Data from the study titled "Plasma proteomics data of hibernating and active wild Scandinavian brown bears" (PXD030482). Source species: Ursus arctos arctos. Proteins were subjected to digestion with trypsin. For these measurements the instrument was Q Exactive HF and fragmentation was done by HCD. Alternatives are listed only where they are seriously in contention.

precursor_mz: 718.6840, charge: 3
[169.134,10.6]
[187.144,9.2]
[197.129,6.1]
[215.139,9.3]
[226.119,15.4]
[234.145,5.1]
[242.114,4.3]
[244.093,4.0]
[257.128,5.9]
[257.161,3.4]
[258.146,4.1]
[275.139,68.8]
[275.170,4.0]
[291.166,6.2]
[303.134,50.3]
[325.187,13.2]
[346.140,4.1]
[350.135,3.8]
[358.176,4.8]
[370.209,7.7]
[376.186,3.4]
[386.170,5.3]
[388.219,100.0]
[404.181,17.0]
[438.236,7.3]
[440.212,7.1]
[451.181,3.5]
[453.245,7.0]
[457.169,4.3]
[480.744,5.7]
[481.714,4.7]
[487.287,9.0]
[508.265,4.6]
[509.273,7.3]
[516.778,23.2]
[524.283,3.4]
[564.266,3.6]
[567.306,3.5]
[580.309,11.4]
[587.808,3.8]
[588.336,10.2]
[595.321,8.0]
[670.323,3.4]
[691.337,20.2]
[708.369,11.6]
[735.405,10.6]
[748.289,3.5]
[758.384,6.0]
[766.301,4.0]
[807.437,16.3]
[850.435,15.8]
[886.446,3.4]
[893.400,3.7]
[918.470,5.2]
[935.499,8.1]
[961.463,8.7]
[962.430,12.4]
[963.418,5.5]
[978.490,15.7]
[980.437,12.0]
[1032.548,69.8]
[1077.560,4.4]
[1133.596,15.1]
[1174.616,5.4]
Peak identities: y2 at 234.145, y3 at 291.166, y4 at 388.219, y5 at 487.287, y6 at 588.336, y7 at 735.405, y8 at 850.435, y9 at 978.490, y10 at 1077.560, y11 at 1174.616, y11^2+ at 587.808, b2 at 215.139, b5 at 564.266, b9 at 893.400, b10 at 980.437, y4-H2O at 370.209, y9-NH3 at 961.463, y9-H2O^2+ at 480.744, b2-H2O at 197.129, b10-H2O at 962.430, a2 at 187.144, internal PGS at 242.114, internal PVQ at 325.187, internal YGE at 350.135, internal PVQD at 440.212, internal TYGE at 451.181
Ranked matches:
1. ITYGETGGNSPVQDFTVPGSK (99%)
Modifications: none; Formula: C94H144N24O34; Theoretical neutral mass: 2153.0277 Da; Share of listed intensity explained: 39%; Bonds covered: 13 of 20; Neutral mass: 2153.030 Da; Order not shown by the fragments: I1-T2, Y3-E5, T6-N9, S20-K21